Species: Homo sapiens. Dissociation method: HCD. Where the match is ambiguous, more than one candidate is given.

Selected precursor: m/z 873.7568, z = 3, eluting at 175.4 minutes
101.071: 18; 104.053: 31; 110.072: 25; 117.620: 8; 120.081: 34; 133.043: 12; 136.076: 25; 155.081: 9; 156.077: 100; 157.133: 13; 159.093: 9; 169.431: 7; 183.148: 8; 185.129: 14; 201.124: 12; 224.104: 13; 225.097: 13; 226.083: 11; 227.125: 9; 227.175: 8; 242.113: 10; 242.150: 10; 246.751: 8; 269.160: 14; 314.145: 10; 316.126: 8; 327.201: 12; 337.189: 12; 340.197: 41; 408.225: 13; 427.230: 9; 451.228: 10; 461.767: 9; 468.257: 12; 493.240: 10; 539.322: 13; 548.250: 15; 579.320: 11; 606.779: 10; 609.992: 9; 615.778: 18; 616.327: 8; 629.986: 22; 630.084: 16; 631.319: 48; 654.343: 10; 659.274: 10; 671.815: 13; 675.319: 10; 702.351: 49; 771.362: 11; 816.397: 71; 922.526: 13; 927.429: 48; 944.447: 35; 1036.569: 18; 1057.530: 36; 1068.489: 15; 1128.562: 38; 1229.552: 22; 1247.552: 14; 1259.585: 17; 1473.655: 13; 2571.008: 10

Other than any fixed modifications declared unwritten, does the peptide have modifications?
Yes. To report: carbamidomethylation on C10.

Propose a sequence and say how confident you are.
GPSIALDTAC[Carbamidomethyl]SSSLMALQNAYQAIH [99%]

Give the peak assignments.
101.07 immonium Q; 104.05 immonium M; 110.07 immonium H; 133.04 immonium C(cam); 136.08 immonium Y; 155.08 b2; 156.08 y1; 157.13 internal IA-CO; 185.13 internal IA; 201.12 internal SI; 224.10 b3-H2O; 242.11 b3; 242.15 internal LQ; 269.16 y2; 314.15 internal QNA; 337.19 b4-H2O; 340.20 y3; 408.23 b5-H2O; 427.23 internal ALQN; 451.23 y4-NH3; 468.26 y4; 539.32 b6; 631.32 y5; 654.34 b7; 702.35 y6; 816.40 y7; 927.43 y8-NH3; 944.45 y8; 1057.53 y9; 1128.56 y10; 1229.55 b13-H2O; 1247.55 b13; 1473.66 b15-H2O

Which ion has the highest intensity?
Peak at m/z 156.077, assigned y1: the last residue (H), charge 1+.

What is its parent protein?
Fatty acid synthase (FASN, P49327), residues 152 to 176.